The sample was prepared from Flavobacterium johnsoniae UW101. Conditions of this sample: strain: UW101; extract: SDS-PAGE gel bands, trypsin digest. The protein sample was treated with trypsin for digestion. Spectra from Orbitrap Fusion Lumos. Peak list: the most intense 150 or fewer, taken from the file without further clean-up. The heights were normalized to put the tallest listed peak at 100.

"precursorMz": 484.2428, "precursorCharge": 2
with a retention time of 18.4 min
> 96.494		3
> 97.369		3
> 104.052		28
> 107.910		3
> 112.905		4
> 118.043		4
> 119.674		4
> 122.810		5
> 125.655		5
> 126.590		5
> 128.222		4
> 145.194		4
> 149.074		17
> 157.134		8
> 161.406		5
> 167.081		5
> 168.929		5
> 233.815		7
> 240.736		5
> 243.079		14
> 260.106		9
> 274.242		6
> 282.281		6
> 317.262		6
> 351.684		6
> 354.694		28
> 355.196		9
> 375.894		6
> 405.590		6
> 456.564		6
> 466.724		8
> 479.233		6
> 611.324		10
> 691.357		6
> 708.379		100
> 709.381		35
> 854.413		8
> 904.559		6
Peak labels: 708.379 y_6, 709.381 y_6 13C, 354.694 y_6^2, 104.052 M immonium, 243.079 b_2-NH3, 611.324 y_5, 260.106 b_2, 355.196 y_6^2 13C, 691.357 y_6-NH3
Top hit: MQPGIHER [fairly confident, 85%]
Mods: none | Chemical formula: C40H66N14O12S | Monoisotopic mass: 966.4705 Da | Precursor mass error: +0.5 ppm | Bonds covered: 2 of 7 | Protein match: Uncharacterized conserved protein UCP028846 (Fjoh_2716, A5FGD5) | Residues: 173-180 | Protein's organism: Flavobacterium johnsoniae | Order taken from the database: M1-Q2, G4-R8